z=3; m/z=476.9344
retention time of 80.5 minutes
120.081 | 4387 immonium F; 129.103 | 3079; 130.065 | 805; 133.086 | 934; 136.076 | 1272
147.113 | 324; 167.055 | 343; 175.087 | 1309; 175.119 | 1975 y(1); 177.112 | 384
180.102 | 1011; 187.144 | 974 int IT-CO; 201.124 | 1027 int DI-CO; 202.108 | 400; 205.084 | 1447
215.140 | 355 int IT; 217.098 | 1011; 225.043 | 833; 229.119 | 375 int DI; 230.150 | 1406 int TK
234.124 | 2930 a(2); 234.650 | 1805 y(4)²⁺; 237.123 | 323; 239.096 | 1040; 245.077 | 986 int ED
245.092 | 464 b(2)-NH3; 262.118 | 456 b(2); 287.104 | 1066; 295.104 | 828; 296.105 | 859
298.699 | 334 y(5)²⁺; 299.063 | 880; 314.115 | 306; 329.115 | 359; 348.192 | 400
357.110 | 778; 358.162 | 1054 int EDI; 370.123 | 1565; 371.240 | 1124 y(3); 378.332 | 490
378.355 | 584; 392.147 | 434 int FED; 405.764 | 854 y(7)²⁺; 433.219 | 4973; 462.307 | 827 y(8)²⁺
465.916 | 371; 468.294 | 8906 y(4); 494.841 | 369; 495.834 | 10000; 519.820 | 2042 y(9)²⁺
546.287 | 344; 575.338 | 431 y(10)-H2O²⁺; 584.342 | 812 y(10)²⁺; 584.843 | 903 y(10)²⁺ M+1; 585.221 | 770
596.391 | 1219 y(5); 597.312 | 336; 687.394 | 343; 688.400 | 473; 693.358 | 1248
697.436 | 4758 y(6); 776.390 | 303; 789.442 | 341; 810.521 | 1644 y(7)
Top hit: NFEDIITKPPVR (almost certain, 99%)
Modified residues: none
Elemental formula: C65H105N17O19
Cleavages seen: 9 of 11
Peptide ends: one end was not made by the enzyme
Order not fixed by the main ion series: N1-F2, P10-V11

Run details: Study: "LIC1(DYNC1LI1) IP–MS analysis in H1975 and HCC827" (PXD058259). Origin (species): Homo sapiens. Cleaved with trypsin. Fragmented using HCD.